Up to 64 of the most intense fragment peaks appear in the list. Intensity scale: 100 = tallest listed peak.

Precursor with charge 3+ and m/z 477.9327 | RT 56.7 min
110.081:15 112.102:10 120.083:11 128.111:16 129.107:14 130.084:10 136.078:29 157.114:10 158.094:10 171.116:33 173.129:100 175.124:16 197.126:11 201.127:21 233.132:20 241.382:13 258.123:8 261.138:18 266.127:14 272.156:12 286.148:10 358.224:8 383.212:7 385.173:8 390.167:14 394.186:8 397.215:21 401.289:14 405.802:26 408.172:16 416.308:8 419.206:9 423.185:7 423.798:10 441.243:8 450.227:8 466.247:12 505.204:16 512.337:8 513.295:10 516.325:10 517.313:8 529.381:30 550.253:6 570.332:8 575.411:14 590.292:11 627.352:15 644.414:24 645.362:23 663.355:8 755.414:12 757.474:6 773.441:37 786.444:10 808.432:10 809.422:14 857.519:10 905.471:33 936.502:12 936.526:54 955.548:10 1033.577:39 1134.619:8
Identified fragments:
- y3, 416.308
- y4, 529.381
- y5, 644.414
- y6, 773.441
- y7, 936.526
- y8, 1033.577
- y9, 1134.619
- b2, 201.127
- y1-NH3, 130.084
- a2, 173.129
- internal PYE, 390.167
- imm. Y, 136.078
Proposed peptide: TVPTPYEDLLRK
How sure: almost certain, 99%
Other contenders: none
Calculated monoisotopic mass: 1430.7769 Da
Precursor error: -0.5 ppm
Matched intensity: 36%

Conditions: The sample comes from Corynebacterium glutamicum ATCC 13032. Recorded for this sample: strain: ATCC 13032; genotype: wild type; material: cells; medium: glucose minimal medium; time: late exponential phase; treatment: regular iron; dose: 36 µM iron. The proteins had been digested by trypsin. Measured on TripleTOF 6600.